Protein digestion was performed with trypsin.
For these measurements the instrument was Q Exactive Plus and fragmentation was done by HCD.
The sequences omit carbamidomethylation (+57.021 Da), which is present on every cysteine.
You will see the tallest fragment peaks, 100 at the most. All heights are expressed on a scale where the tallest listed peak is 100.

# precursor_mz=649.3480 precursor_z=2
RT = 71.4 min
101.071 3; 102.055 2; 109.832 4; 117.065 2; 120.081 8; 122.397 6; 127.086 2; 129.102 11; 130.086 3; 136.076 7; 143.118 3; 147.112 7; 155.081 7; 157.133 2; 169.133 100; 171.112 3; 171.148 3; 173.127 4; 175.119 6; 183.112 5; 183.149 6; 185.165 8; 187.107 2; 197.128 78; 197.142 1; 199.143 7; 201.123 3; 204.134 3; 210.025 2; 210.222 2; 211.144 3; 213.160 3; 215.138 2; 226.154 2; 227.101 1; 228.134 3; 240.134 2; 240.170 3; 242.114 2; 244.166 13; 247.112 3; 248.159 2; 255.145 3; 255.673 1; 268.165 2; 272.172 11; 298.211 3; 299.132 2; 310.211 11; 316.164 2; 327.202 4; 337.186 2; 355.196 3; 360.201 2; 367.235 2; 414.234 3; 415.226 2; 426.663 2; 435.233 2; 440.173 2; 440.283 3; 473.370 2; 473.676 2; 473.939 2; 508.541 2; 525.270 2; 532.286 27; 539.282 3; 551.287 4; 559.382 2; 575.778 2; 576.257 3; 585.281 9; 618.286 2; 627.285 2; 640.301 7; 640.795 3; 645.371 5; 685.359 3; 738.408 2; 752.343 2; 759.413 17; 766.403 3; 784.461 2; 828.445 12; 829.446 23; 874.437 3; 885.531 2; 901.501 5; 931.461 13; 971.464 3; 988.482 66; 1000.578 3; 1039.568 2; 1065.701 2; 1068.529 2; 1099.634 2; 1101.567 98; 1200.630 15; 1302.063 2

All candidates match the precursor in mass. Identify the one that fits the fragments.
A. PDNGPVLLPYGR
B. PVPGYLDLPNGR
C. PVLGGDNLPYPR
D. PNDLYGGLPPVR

C, namely PVLGGDNLPYPR. In terms of matched b and y ions, the counts are 2 for A, 5 for B, 17 for C and 2 for D.

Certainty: very high
Fragment annotation:
ion	m/z
y1+	175.119
y2+	272.172
y3+	435.233
y4+	532.286
y5+	645.371
y6+	759.413
y7+	874.437
y8+	931.461
y9+	988.482
y10+	1101.567
y10++	551.287
y11+	1200.630
b2+	197.128
b3+	310.211
b4+	367.235
b6+	539.282
b8+	766.403
y2-NH3+	255.145
y9-NH3+	971.464
a2+	169.133
a8+	738.408
internal-LG-CO	143.118
internal-LG	171.112
internal-LP-CO	183.149
internal-VL-CO	185.165
internal-LP	211.144
internal-VL	213.160
internal-NL	228.134
internal-VLGG	327.202
Y immonium	136.076